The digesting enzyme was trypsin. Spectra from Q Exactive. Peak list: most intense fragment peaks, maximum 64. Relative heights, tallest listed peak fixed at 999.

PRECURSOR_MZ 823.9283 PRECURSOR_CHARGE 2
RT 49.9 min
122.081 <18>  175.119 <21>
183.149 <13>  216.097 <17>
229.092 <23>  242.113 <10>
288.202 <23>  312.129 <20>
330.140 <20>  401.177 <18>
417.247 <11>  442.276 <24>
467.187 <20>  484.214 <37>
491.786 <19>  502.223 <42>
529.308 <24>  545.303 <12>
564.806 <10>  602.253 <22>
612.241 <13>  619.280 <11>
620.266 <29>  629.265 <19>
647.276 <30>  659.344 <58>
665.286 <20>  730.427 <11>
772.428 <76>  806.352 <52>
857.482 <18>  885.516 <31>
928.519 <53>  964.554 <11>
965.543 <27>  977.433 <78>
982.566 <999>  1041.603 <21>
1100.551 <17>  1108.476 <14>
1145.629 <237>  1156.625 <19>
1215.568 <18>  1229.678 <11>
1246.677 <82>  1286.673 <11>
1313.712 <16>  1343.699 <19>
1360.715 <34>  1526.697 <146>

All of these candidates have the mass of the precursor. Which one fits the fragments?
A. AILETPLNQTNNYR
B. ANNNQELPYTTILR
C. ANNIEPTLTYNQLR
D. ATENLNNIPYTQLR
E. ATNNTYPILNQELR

ATNNTYPILNQELR, candidate E. Totals of matched b and y ions: 1 for A, 2 for B, 2 for C, 2 for D and 15 for E.

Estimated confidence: 99%
Peaks accounted for: y1 at 175.119, y2 at 288.202, y3 at 417.247, y4 at 545.303, y5 at 659.344, y6 at 772.428, y7 at 885.516, y8 at 982.566, y8^2+ at 491.786, y9 at 1145.629, y10 at 1246.677, y11 at 1360.715, b4 at 401.177, b5 at 502.223, b6 at 665.286, y8-H2O at 964.554, y8-NH3 at 965.543, y9-NH3^2+ at 564.806, y11-NH3 at 1343.699, b5-H2O at 484.214, b6-H2O at 647.276, int TN at 216.097, int NN at 229.092, int TNN-H2O at 312.129, int TNN at 330.140